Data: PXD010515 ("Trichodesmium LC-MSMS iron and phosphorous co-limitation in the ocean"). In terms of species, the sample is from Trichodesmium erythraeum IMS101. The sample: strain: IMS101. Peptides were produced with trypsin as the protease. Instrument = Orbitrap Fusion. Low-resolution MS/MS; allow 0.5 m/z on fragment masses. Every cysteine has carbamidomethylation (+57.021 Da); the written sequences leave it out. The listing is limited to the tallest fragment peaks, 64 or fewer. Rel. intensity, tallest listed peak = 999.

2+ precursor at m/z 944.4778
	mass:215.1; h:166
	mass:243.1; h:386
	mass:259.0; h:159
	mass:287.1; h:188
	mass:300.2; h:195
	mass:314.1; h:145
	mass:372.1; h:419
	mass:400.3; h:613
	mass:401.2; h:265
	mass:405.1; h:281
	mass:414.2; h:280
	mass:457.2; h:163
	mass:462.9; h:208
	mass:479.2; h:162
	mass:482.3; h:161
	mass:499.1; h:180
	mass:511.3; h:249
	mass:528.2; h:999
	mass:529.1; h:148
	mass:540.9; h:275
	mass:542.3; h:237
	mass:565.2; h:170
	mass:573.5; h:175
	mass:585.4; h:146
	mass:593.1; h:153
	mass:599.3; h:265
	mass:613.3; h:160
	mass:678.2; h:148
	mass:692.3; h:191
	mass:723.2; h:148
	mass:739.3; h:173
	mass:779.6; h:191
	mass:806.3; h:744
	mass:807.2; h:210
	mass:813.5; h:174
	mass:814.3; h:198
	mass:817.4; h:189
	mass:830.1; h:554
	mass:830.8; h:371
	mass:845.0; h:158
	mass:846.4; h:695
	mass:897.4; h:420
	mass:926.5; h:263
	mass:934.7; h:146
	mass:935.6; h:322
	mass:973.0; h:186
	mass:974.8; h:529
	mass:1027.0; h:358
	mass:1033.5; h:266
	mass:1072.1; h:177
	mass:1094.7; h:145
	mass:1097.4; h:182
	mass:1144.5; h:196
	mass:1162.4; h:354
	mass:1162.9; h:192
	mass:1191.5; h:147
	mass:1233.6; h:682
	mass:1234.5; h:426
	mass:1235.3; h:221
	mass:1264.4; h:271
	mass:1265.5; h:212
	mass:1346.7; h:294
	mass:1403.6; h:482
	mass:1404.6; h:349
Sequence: IEEIGLAEQVYDQPQR, 0.99
Mods: none | Calculated mass: 1886.9374 Da | Intensity explained: 43% | Cleavages seen: 10 of 15 | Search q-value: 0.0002 | Protein: ABC transporter related (Tery_0199, Q119Y6) | Position in protein: 649-664 | Taxon: Trichodesmium erythraeum | Measured neutral mass: 1886.941 Da
Marked peaks: {"215.1": "a2", "243.1": "b2", "372.1": "b3", "400.3": "y3", "457.2": "a4", "511.3": "y4-NH3", "528.2": "y4", "529.1": "y4 iso1", "542.3": "b5", "806.3": "y6", "807.2": "y6 iso1", "935.6": "parent-H2O^2", "1033.5": "y8", "1144.5": "y9-H2O", "1162.4": "y9", "1233.6": "y10", "1234.5": "y10 iso1", "1346.7": "y11", "1403.6": "y12", "1404.6": "y12 iso1"}